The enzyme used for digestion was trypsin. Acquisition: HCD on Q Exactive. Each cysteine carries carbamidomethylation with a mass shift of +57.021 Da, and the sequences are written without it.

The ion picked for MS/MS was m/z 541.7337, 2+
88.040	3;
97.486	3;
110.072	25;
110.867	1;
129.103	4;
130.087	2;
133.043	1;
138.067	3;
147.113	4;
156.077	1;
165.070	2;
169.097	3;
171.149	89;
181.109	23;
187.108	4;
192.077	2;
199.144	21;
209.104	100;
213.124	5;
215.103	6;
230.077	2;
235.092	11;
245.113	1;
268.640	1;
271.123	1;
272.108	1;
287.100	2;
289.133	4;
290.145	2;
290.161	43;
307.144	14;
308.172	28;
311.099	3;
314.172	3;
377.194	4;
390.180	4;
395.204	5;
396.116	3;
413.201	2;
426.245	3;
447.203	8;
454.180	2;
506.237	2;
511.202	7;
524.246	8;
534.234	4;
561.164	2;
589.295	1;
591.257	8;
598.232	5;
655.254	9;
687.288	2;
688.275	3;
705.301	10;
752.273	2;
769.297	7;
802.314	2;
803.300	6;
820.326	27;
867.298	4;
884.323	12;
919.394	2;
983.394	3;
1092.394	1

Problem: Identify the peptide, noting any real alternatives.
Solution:
* VVDNGSGM[Oxidation]CK 0.99

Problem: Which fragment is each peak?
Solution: immonium D (88.040) | y1-H2O (129.103) | y1-NH3 (130.087) | immonium C(cam) (133.043) | y1 (147.113) | a2 (171.149) | b2 (199.144) | int(DNG) (287.100) | y2-H2O (289.133) | y2 (307.144) | b3 (314.172) | y3-CH4SO (390.180) | y4-CH4SO (447.203) | y3 (454.180) | y4 (511.202) | y5-CH4SO (534.234) | y6-CH4SO (591.257) | y5 (598.232) | y6 (655.254) | y7-CH4SO (705.301) | y7-NH3 (752.273) | y7 (769.297) | y8-CH4SO (820.326) | y8-NH3 (867.298) | y8 (884.323) | y9-CH4SO (919.394) | y9 (983.394)

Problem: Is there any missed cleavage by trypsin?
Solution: Count: 0.